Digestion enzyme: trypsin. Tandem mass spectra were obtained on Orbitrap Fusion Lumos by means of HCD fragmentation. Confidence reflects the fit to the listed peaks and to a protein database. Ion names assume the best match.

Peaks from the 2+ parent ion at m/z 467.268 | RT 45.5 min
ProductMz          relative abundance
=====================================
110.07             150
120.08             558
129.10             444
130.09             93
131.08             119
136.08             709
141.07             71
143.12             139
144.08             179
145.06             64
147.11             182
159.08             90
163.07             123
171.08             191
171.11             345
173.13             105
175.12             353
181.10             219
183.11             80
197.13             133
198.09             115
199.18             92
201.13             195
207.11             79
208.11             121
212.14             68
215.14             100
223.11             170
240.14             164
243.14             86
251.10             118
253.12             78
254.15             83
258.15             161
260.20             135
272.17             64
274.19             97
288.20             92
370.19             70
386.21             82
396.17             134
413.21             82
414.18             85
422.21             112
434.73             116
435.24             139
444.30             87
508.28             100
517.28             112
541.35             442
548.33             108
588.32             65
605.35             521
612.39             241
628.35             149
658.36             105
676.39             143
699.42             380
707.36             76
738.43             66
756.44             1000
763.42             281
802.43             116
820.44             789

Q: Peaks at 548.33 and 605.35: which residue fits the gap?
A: The spacing of 57.02 matches glycine (G), whose residue mass is 57.02.

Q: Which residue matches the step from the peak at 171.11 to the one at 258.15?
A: The spacing comes out at 87.04. That corresponds to serine (S), residue mass 87.03.

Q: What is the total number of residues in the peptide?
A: It has 9 residues.

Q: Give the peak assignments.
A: y1 +R = 175.12, y2 +L = 288.20, y3 +M(+15.99) = 435.24, y4 +I = 548.33, y5 +G = 605.35, y6 +A = 676.39, y7 +S = 763.42, y8 +G = 820.44, b2 +IG = 171.11, b3 +S = 258.15, b5 +AG = 386.21, y5-CH4SO = 541.35, y5-NH3 = 588.32, y6-CH4SO = 612.39, y7-CH4SO = 699.42, y8-CH4SO = 756.44, y8-H2O = 802.43, b3-H2O = 240.14, a2 = 143.12

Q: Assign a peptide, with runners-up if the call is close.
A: IGSAGIM(+15.99)LR
How sure: 99%

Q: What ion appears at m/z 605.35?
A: m/z 605.35 is due to y5, that is, the last 5 residues (GIMLR), charge 1+.

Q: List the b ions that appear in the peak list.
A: b2, b3 and b5.